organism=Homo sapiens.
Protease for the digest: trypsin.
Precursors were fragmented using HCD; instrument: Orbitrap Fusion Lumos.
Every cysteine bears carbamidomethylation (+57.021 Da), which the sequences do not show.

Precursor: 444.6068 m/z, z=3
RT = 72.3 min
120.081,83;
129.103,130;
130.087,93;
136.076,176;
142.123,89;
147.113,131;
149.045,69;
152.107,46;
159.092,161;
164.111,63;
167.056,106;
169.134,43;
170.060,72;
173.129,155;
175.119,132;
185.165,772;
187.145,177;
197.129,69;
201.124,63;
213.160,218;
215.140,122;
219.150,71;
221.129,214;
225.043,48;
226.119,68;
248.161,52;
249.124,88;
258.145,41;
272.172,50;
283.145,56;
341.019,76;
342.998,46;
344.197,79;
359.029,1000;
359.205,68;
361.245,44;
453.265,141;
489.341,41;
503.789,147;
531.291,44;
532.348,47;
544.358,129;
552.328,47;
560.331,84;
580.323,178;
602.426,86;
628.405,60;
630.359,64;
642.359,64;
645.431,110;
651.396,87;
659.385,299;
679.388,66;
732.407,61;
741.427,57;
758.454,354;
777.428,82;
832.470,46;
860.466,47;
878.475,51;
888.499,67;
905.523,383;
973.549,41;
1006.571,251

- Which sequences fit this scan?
  LVLTFVDRLQK
Probability: 99%

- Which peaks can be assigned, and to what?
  [(185.17, "a2"), (905.52, "y7"), (758.45, "y6"), (659.39, "y5"), (1006.57, "y8"), (213.16, "b2"), (221.13, "int(TF-CO)"), (187.15, "int(LT-CO)"), (503.79, "y8(2+)"), (453.27, "y7(2+)"), (147.11, "y1"), (129.10, "y1-H2O"), (544.36, "y4"), (215.14, "int(LT)"), (130.09, "y1-NH3"), (249.12, "int(TF)"), (560.33, "y9(2+)"), (120.08, "imm(F)"), (197.13, "int(LT-H2O)"), (888.50, "y7-NH3"), (642.36, "y5-NH3"), (741.43, "y6-NH3"), (258.15, "y2-NH3")]

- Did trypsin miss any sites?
  Total missed: 1 (after R8).